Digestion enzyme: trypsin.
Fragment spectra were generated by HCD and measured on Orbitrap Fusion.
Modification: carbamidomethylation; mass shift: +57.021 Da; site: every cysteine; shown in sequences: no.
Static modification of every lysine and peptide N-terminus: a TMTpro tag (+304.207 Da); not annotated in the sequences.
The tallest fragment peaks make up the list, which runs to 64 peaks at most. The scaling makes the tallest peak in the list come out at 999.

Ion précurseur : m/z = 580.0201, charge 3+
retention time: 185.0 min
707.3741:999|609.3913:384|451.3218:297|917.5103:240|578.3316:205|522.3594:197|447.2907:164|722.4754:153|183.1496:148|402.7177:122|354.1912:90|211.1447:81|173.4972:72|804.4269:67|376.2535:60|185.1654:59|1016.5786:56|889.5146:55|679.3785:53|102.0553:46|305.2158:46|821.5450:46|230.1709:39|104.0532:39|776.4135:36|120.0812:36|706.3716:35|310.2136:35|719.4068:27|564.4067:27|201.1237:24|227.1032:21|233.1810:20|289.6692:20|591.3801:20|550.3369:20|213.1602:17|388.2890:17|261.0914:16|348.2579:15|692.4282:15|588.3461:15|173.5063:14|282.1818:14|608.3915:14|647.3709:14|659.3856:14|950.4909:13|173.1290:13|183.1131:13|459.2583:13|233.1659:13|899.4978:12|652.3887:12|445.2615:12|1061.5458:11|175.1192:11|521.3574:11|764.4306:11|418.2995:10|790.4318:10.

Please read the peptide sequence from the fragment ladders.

A neutral mass of 1737.038 Da follows from the precursor at m/z 580.0201 with charge 3+.

Start at 19.018 (water plus a proton) and follow the y series from the C-terminus:
y1 451.3218: +432.3040 = K(+304.21)
y2 522.3594: +71.0376 = A
y3 609.3913: +87.0319 = S
y4 722.4754: +113.0841 = L/I
y5 821.5450: +99.0696 = V
From the last y ion to the intact peptide (MH+): 916.50 = a stretch that the mass alone does not identify

Start at 1.007 (a proton) and follow the b series from the N-terminus:
b1 376.2535: +375.2462 = A with the terminal +304.21
b2 447.2907: +71.0372 = A
b3 578.3316: +131.0409 = M
b4 707.3741: +129.0425 = E
b5 804.4269: +97.0528 = P
b6 917.5103: +113.0834 = L/I
b7 1016.5786: +99.0683 = V

The peptide in the match is AAMEPIVISAK, at 1737.036 Da by calculation. The masses do not tell L from I, so that choice is not read from the ladders.

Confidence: 99%
Annotated peaks:
707.37: b4+
609.39: y3+
451.32: y1+
917.51: b6+
578.33: b3+
522.36: y2+
447.29: b2+
722.48: y4+
183.15: internal PI-CO
211.14: internal PI
804.43: b5+
376.25: b1+
185.17: internal IV-CO
1016.58: b7+
889.51: a6+
679.38: a4+
102.06: immonium E
305.22: intact tag
821.55: y5+
104.05: immonium M
310.21: internal PIV
201.12: internal IS
227.10: internal EP
591.38: y3-H2O+
550.34: a3+
213.16: internal IV
261.09: internal ME
348.26: a1+
173.13: internal IS-CO
183.11: internal IS-H2O
899.50: b6-H2O+